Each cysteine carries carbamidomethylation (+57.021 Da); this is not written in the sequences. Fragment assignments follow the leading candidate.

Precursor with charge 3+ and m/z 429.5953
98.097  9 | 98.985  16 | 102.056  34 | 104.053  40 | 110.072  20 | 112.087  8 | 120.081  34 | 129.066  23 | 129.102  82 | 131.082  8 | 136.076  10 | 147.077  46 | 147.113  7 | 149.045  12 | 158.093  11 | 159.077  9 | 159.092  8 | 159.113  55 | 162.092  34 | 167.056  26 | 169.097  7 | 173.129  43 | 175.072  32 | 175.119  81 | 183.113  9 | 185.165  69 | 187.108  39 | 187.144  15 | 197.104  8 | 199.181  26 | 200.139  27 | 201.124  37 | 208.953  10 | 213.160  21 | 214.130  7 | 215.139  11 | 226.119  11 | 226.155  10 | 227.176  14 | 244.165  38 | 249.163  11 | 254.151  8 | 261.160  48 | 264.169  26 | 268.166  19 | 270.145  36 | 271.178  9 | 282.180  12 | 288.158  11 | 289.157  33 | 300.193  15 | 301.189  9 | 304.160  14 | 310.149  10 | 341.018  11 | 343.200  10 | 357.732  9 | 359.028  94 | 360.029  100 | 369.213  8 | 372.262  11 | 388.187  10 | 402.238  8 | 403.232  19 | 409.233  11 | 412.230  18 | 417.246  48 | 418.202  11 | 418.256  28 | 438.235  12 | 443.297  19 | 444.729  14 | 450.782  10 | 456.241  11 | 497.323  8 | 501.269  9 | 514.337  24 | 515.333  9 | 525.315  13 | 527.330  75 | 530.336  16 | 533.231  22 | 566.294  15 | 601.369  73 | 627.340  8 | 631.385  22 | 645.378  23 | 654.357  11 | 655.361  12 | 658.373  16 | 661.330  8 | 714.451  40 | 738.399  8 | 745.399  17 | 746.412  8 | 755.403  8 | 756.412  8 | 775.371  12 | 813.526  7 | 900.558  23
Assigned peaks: 147.113 -> y1 +K | 244.165 -> y2 +P | 372.262 -> y3 +K | 443.297 -> y4 +A | 514.337 -> y5 +A | 601.369 -> y6 +S | 301.189 -> y6²⁺ | 714.451 -> y7 +L | 357.732 -> y7²⁺ | 813.526 -> y8 +V | 900.558 -> y9 +S | 450.782 -> y9²⁺ | 175.072 -> b2 +SS | 288.158 -> b3 +L | 129.102 -> y1-H2O | 226.155 -> y2-H2O | 270.145 -> b3-H2O | 369.213 -> b4-H2O | 456.241 -> b5-H2O | 147.077 -> a2
Best candidate: SSLVSVLSAAKPK
Chance of being right: 0.99
Could also be: none close
Modified residues: none
Elemental formula: C57H103N15O18
Calculated monoisotopic mass: 1285.7606 Da
Protein's organism: Frankia alni
Measured neutral mass: 1285.764 Da
Order not shown by the fragments: none
Probably mixed in: GRPTLETILER, charge 3, m/z 428.91; its peaks: 175.119 -> y1 | 214.130 -> b2 | 304.160 -> y2 | 412.230 -> b4 | 417.246 -> y3 | 525.315 -> b5 | 530.336 -> y4 | 654.357 -> b6 | 755.403 -> b7

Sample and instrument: The material is from Frankia alni ACN14a. Sample details: strain: ACN14a. The proteins were cleaved with trypsin. Instrument: Q Exactive.